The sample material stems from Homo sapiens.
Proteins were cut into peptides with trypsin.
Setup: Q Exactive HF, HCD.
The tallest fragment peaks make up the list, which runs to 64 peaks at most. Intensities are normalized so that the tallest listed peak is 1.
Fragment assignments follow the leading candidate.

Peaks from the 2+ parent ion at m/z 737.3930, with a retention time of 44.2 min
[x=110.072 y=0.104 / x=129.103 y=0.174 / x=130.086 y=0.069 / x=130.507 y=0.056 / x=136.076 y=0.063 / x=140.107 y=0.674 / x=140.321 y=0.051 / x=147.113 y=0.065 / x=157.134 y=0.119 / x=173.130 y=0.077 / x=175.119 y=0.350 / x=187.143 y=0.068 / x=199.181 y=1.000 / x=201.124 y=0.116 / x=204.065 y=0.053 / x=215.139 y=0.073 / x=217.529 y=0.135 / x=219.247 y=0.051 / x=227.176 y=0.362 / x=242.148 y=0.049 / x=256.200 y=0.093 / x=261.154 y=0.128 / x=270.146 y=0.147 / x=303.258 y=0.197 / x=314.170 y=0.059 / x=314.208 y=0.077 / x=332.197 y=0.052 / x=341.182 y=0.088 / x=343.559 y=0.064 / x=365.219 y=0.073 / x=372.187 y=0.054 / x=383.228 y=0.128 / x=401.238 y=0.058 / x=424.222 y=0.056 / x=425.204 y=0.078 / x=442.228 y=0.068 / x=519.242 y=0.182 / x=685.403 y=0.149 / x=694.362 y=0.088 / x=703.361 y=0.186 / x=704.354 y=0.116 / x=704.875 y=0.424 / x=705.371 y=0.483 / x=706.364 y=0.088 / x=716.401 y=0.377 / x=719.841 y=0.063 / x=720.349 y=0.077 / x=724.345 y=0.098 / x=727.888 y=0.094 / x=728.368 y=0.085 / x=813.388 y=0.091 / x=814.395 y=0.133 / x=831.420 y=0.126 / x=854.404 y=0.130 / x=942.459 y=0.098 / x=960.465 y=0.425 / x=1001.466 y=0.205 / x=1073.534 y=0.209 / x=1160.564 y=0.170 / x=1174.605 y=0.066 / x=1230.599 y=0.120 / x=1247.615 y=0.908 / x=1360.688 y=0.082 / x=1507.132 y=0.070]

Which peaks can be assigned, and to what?
147.11,y1 +K
261.15,y2 +N
519.24,y4 +EE
703.36,y5 +K(prop)
831.42,y6 +Q
960.47,y7 +E
1073.53,y8 +I
1160.56,y9 +S
1247.62,y10 +S
1360.69,y11 +I
227.18,b2 +II
314.21,b3 +S
401.24,b4 +S
129.10,y1-18
130.09,y1-17
372.19,y3-18
814.40,y6-17
942.46,y7-18
1230.60,y10-17
383.23,b4-18
199.18,a2
173.13,int IS-28
201.12,int IS
314.17,int K(prop)E
424.22,int EQK(prop)-18
442.23,int EQK(prop)

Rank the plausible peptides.
1. IISSIEQK(prop)EENK 90%